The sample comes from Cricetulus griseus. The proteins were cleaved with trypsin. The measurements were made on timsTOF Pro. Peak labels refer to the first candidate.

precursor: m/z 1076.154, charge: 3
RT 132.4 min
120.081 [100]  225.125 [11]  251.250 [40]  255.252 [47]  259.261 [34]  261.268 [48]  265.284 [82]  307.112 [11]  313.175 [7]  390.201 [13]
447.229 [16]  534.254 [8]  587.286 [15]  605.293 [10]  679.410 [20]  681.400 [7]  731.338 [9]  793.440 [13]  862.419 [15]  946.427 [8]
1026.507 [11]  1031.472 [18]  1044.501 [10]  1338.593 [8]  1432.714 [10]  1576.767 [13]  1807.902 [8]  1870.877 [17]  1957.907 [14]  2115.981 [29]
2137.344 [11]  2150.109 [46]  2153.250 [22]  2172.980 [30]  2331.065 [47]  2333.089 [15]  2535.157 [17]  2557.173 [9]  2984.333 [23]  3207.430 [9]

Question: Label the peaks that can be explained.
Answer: 120.081 imm. F; 225.125 b2-H2O; 390.201 b3; 447.229 b4; 534.254 b5; 587.286 b6-H2O; 605.293 b6; 679.410 y3; 731.338 b8-H2O; 862.419 y13 2+; 946.427 y26 3+; 1338.593 b15-H2O; 1432.714 y10; 1576.767 y12; 1870.877 y14; 1957.907 y15; 2115.981 y17; 2172.980 y18; 2331.065 y20; 2535.157 y22; 2984.333 y27

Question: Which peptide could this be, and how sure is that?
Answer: (ac)-SLFGSASGFGTGGTSM(ox)FGSTATDNHNPMK(tmtpro) (prob. 0.99)